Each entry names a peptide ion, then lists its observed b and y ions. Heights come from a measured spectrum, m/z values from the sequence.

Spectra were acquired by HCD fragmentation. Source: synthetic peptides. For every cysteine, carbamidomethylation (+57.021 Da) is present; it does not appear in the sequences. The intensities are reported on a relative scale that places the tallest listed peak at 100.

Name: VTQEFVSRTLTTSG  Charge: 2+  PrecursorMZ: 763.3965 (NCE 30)
-----
163.071 (57) (y2)
201.123 (36) (b2)
264.119 (45) (y3)
329.182 (20) (b3)
365.167 (19) (y4)
458.225 (40) (b4)
474.251 (9) (b8²⁺)
524.775 (12) (b9²⁺)
579.298 (4) (y6)
581.317 (3) (b10²⁺)
605.293 (21) (b5)
631.841 (5) (b11²⁺)
704.361 (6) (b6)
735.400 (22) (y7)
822.432 (100) (y8)
921.500 (85) (y9)
947.495 (18) (b8)
1048.542 (20) (b9)
1068.568 (83) (y10)
1161.626 (42) (b10)
1197.611 (62) (y11)
1262.674 (31) (b11)
1325.670 (23) (y12)
1363.722 (4) (b12)
1426.717 (5) (y13)
-----

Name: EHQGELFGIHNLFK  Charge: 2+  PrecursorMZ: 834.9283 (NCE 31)
-----
147.113 (24) (y1)
267.109 (100) (b2)
294.181 (17) (y2)
395.167 (28) (b3)
407.265 (9) (y3)
521.308 (19) (y4)
574.778 (11) (b10²⁺)
581.231 (12) (b5)
631.799 (19) (b11²⁺)
658.367 (35) (y5)
688.341 (9) (b12²⁺)
694.315 (7) (b6)
770.407 (19) (y13²⁺)
828.473 (30) (y7)
898.405 (10) (b8)
975.541 (20) (y8)
1011.489 (13) (b9)
1088.625 (17) (y9)
1274.689 (51) (y11)
-----

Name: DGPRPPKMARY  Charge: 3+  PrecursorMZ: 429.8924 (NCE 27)
-----
173.056 (12) (b2)
182.081 (9) (y1)
213.608 (3) (b4²⁺)
262.135 (30) (b5²⁺)
270.634 (11) (y4²⁺)
310.661 (3) (b6²⁺)
338.182 (3) (y2)
374.709 (3) (b7²⁺)
383.207 (6) (y6²⁺)
409.219 (41) (y3)
426.210 (23) (b4)
431.734 (17) (y7²⁺)
440.229 (6) (b8²⁺)
509.784 (8) (y8²⁺)
523.262 (8) (b5)
540.260 (100) (y4)
558.311 (70) (y9²⁺)
586.821 (20) (y10²⁺)
668.355 (12) (y5)
748.410 (6) (b7)
765.408 (5) (y6)
862.460 (3) (y7)
-----